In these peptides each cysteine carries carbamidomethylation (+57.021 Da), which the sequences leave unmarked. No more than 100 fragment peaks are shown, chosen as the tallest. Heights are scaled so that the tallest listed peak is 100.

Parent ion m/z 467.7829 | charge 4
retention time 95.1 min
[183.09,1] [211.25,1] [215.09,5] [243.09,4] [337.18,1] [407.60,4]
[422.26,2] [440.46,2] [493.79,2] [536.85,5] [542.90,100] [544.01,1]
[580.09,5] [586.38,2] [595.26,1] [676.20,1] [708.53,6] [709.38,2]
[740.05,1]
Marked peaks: y10^2 at 580.09; y13^2 +SVA at 708.53; y15^3 +PL at 542.90; b2 +LE at 243.09; a2 at 215.09
Top hit: LEPLSVAKLLKATVEKE
Confidence: 0.90
Mods: none; Formula: C85H150N20O26; Theoretical neutral mass: 1867.1030 Da; Precursor error: -0.3 ppm; Share of listed intensity explained: 81%; Backbone bonds with an ion: 3 of 16; Residues the ladder does not order: L1-E2, P3-L4, S5-A7, K8-E17

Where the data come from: Sample organism: Schizosaccharomyces pombe OY26. Conditions of this sample: strain: oy26; material: whole cell lysate; extract: in-gel digest with GluC. Digestion of the proteins employed Glu-C. Acquisition details: instrument LTQ Orbitrap Elite, fragmentation CID. Fragment tolerance: 0.5 m/z.